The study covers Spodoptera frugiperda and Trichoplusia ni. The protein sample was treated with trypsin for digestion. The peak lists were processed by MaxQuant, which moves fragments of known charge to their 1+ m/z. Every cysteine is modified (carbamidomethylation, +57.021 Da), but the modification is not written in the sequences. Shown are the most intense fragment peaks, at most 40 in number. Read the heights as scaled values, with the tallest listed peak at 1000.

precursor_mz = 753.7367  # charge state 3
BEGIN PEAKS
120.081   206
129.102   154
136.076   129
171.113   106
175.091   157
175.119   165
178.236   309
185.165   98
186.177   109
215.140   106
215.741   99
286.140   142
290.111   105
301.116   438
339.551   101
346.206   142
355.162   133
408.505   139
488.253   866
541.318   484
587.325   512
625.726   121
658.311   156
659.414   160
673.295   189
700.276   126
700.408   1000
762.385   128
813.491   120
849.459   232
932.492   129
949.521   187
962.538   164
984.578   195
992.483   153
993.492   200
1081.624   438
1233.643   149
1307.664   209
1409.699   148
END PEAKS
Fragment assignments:
- 129.102: y1-H2O
- 301.116: b3
- 346.206: y4
- 488.253: b9-NH3^2+
- 541.318: y11^2+
- 659.414: y7
- 984.578: y10
- 1081.624: y11
What it could be:
- ANDVQLLTHADPPDLLSIAAGK | 60%